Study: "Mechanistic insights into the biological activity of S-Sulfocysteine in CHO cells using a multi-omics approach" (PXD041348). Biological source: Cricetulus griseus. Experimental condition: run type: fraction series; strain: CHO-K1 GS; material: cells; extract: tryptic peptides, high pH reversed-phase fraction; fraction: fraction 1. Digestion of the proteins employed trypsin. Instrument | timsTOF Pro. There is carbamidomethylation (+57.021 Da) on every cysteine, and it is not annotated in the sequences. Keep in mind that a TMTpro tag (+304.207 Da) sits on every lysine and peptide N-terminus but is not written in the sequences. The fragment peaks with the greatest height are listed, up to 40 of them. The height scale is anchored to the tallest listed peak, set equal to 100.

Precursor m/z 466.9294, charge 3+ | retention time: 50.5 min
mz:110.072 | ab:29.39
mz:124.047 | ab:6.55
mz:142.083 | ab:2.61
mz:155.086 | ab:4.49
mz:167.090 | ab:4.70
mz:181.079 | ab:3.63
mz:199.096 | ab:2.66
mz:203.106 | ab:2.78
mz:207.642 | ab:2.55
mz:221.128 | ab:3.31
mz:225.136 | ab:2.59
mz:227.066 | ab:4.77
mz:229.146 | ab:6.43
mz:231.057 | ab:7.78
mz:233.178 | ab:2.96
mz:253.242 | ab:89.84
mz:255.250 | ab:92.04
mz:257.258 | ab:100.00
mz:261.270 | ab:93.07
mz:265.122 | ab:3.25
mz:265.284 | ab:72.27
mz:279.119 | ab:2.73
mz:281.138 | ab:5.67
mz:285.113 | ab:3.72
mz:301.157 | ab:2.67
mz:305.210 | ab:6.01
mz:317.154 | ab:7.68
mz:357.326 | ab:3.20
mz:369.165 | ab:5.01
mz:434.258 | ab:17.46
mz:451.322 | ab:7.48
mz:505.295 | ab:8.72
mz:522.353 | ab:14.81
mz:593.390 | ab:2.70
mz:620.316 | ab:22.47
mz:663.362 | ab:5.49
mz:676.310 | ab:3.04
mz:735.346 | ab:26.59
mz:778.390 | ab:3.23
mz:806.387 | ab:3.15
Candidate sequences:
1. EADDAAAK	fairly confident, 90%
Modified residues: only the fixed ones
Molecular formula: C47[13C]14H101N11[15N]4O21
Error: +1.2 ppm
Explained intensity: 15%
Bond coverage: 7 of 7
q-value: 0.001
Protein match: Structural maintenance of chromosomes protein (Smc2, A0A9J7JAN7)
Position in protein: 923-930
Protein's organism: Cricetulus griseus
Neutral mass: 1397.766 Da
Order not fixed by the main ion series: none
Peak assignments: 451.322 y1+, 522.353 y2+, 593.390 y3+, 434.258 b1+, 505.295 b2+, 620.316 b3+, 735.346 b4+, 806.387 b5+, 778.390 a5+